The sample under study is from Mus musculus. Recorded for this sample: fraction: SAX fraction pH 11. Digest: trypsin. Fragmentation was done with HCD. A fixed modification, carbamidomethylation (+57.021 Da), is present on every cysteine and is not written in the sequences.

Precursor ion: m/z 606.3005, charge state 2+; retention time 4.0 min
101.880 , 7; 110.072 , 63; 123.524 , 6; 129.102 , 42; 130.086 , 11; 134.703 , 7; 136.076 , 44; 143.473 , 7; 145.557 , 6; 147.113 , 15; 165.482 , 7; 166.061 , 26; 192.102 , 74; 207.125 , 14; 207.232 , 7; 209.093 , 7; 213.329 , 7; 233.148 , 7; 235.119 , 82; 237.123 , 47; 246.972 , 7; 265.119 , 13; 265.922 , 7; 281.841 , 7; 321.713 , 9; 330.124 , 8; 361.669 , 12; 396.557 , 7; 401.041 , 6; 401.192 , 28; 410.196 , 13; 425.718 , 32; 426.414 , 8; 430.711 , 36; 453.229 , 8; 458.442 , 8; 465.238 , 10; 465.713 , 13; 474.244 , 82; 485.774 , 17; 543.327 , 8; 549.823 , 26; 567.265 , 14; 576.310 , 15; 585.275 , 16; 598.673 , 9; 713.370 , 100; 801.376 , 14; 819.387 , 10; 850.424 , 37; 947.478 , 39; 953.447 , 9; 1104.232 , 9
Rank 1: YTPHHRTGDK
Confidence in the match: secure
Mass error: +1.8 ppm
Bonds covered: 5 of 9
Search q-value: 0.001
Taxon: Mus musculus
Precursor neutral mass: 1210.586 Da
Residues the ladder does not order: Y1-T2, R6-D9
Ions assigned:
- Imm-H, 110.07
- y(1)-18, 129.10
- y(1)-17, 130.09
- Imm-Y, 136.08
- y(1), 147.11
- internal PH-28, 207.13
- internal PH, 235.12
- a(2), 237.12
- b(2), 265.12
- y(7)^2+, 425.72
- y(8)-18^2+, 465.24
- y(8)^2+, 474.24
- y(5), 576.31
- y(6), 713.37
- y(7), 850.42
- y(8), 947.48